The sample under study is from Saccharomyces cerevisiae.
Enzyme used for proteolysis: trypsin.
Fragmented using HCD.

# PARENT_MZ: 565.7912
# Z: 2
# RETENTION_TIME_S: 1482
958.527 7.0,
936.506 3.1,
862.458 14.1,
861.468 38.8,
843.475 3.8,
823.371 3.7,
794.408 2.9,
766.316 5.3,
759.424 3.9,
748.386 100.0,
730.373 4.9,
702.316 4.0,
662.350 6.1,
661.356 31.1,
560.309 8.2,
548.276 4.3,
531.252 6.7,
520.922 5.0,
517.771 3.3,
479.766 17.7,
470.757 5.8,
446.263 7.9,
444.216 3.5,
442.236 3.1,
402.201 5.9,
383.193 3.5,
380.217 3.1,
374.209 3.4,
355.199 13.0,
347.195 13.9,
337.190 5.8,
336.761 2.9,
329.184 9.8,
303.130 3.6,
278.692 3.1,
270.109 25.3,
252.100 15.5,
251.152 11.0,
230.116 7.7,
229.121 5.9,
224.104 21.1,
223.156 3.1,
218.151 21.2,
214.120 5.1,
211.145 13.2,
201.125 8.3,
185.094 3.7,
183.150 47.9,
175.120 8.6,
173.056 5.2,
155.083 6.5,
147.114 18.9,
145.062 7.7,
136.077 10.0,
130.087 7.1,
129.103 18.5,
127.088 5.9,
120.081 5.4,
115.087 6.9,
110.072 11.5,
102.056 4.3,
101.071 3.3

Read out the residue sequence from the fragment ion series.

The precursor sits at m/z 565.7912 with charge 2+, so the neutral mass is 1129.568 Da.

y ladder, read from the C-terminal end, beginning with water plus a proton (19.018):
y1 147.114: +128.096 = K
y2 218.151: +71.037 = A
y3 347.195: +129.044 = E
y4 446.263: +99.068 = V
y5 560.309: +114.046 = N
y6 661.356: +101.047 = T
y7 748.386: +87.030 = S
y8 861.468: +113.082 = L/I
y9 958.527: +97.059 = P
Last y ion to whole peptide (MH+): 172.05 = a mass that would fit D + G

b-ion ladder, read starting at the N-terminus, from a single proton (1.007):
b2 173.056: +172.049 = a mass that would fit D + G
b3 270.109: +97.053 = P
b4 383.193: +113.084 = L/I

From these steps alone: [172.049]PLSTNVEAK. Read L as L or I.

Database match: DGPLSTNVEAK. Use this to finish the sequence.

The gap of 172.049 is DG, calculated 172.048.
Total: 1129.562 Da calculated, 1129.568 Da from the precursor.

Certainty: very high, 99%
Matched peaks:
147.114: y1
218.151: y2
347.195: y3
446.263: y4
560.309: y5
661.356: y6
748.386: y7
861.468: y8
958.527: y9
479.766: y9^2+
173.056: b2
270.109: b3
383.193: b4
129.103: y1-H2O
130.087: y1-NH3
201.125: y2-NH3
329.184: y3-H2O
730.373: y7-H2O
470.757: y9-H2O^2+
252.100: b3-H2O
145.062: a2
355.199: a4
127.088: int GP-CO
155.083: int GP
183.150: int PL-CO
211.145: int PL
214.120: int NV
229.121: int VE
303.130: int STN
402.201: int STNV
102.056: imm. E